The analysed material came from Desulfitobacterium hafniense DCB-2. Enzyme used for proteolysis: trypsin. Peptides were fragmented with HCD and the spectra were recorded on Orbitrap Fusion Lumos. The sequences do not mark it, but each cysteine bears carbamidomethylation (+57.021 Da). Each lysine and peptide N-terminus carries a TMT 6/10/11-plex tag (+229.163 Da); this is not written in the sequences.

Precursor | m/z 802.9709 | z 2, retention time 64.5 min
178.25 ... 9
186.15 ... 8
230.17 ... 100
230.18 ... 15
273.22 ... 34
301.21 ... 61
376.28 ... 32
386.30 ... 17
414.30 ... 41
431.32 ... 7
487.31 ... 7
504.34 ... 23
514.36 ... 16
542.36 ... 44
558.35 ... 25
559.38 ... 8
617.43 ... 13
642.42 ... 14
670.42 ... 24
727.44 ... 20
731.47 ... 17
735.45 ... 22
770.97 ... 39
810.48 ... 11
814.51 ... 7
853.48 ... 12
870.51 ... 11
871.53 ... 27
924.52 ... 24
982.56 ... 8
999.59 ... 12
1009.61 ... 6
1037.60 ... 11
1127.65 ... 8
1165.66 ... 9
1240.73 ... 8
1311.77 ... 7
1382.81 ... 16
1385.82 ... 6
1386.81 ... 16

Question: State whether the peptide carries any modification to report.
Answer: Yes, the peptide bears oxidation on M6.

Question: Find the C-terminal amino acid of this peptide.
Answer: Lysine [K].

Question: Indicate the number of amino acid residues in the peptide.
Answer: The peptide has 10 residues.

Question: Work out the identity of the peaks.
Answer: y1 at 376.28; y2 at 504.34; y3 at 617.43; y4 at 731.47; b1 at 301.21; b2 at 414.30; b3 at 542.36; b4 at 670.42; b5 at 727.44; y2-NH3 at 487.31; y5-CH4SO at 814.51; y6-CH4SO at 871.53; y7-CH4SO at 999.59; y8-CH4SO at 1127.65; y9-CH4SO at 1240.73; b6-CH4SO at 810.48; b7-CH4SO at 924.52; b8-CH4SO at 1037.60; b9-CH4SO at 1165.66; a1 at 273.22; a2 at 386.30; a3 at 514.36; a4 at 642.42; prec-CH4SO(2+) at 770.97; whole tag at 230.17

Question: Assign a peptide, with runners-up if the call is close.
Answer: ALQQGM(ox)NLQK, probability 99%

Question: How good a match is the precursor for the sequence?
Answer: m/z (calc) = 802.9634; error = +9.4 ppm.